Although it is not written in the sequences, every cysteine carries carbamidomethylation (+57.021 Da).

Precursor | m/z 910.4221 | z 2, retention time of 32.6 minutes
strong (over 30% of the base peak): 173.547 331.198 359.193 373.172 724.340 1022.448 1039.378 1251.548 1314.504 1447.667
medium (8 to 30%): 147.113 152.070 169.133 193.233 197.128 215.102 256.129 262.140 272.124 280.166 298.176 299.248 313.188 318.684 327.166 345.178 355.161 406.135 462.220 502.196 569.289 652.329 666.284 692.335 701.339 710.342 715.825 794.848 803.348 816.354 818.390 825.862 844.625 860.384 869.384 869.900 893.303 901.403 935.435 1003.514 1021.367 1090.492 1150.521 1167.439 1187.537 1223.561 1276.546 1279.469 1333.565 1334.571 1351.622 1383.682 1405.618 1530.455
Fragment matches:
147.11,y1 +K
331.20,y3 +PS
818.39,y7
1022.45,y9 +GM(+15.99)
1251.55,y11 +TQ
1447.67,y13 +PV
724.34,y13 2+
215.10,b2 +VD
272.12,b3 +G
373.17,b4 +T
569.29,b6 +PV
313.19,y3-H2O
1383.68,y13-CH4SO
715.83,y13-NH3 2+
355.16,b4-H2O
652.33,b7-H2O
345.18,a4
256.13,int. GTP
280.17,int. TPV-H2O
298.18,int. TPV
327.17,int. TQP
Likeliest peptide: VDGTPVTQGM(+15.99)ET(+27.99)TQPSK
Est. probability: 40%
Next best: VDGTPVTQGM(+15.99)ETT(+27.99)QPSK, probability 40%; VDGTPVTQGM(+15.99)ETTQPS(+27.99)K, probability 10%
Observed mass: 1818.830 Da

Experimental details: Sample organism: Mus musculus. Recorded for this sample: material: macrophage protein extract; treatment: LPS stimulation overnight; dose: 500 ng/ml LPS; extract: immunoprecipitation with biotinylated monoclonal antibody. The peptides result from digestion with trypsin. For these measurements the instrument was Orbitrap Fusion Lumos and fragmentation was done by HCD.